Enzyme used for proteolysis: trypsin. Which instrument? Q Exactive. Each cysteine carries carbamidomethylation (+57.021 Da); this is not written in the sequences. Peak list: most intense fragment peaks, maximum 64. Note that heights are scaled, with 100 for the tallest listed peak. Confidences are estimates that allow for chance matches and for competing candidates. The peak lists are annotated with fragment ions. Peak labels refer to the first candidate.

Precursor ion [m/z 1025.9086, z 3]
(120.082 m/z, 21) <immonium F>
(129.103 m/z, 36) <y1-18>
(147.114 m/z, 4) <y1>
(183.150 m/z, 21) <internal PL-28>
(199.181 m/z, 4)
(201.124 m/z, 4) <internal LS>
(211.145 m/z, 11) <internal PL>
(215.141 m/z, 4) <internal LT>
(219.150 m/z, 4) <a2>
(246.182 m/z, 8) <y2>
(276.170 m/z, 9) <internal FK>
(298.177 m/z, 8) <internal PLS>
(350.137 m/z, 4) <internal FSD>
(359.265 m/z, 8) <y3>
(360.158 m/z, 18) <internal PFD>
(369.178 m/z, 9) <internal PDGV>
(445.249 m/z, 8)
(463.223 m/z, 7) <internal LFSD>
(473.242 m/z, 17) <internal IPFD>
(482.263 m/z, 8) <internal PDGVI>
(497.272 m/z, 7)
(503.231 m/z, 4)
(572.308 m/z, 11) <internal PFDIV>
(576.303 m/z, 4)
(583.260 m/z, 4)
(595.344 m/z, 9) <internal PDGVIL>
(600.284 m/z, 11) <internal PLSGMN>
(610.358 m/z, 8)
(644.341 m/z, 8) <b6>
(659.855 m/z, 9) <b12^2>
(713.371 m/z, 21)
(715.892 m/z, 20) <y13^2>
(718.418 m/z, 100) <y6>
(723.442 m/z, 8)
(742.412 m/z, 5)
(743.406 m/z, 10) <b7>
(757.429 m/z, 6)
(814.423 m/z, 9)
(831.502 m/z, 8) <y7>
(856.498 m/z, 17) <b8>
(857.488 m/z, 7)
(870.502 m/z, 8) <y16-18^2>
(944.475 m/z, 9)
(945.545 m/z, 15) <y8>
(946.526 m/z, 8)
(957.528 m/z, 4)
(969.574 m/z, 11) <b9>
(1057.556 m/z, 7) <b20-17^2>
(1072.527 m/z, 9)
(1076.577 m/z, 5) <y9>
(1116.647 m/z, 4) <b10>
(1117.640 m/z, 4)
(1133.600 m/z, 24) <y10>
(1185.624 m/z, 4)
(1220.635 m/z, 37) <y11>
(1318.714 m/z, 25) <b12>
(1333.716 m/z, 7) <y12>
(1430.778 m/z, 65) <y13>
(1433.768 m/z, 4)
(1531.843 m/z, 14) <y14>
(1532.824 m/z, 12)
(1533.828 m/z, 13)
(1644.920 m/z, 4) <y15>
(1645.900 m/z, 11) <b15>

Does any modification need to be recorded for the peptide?
No, none to report.

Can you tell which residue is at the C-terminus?
K, lysine.

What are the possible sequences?
1) VFKPDGVILFSDILTPLSGMNIPFDIVK, high, 99%

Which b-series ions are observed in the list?
b6, b7, b8, b9, b10, b12 and b15.

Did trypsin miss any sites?
Missed sites: 0.